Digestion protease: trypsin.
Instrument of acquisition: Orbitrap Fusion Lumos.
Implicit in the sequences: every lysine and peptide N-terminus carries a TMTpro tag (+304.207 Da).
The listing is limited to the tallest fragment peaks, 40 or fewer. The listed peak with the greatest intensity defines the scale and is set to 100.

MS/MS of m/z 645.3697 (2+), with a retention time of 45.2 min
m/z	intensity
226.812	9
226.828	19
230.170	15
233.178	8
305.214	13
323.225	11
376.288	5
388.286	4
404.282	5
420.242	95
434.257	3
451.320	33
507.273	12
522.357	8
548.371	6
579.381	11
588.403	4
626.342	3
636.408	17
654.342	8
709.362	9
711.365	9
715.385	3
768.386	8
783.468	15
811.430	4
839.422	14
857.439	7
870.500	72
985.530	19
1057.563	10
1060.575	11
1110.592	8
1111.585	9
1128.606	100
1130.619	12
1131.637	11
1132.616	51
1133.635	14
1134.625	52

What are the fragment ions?
b1 (420.242) | y6 (870.500) | y1 (451.320) | y5 (783.468) | b6 (839.422) | tag ion (305.214) | b2 (507.273) | y3 (579.381) | b4 (711.365) | b5 (768.386) | y2 (522.357) | b3 (654.342) | a6 (811.430) | a3 (626.342)

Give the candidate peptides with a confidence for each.
N[Deamidated]SFGGAK, 0.99

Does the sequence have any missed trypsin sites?
No site was missed.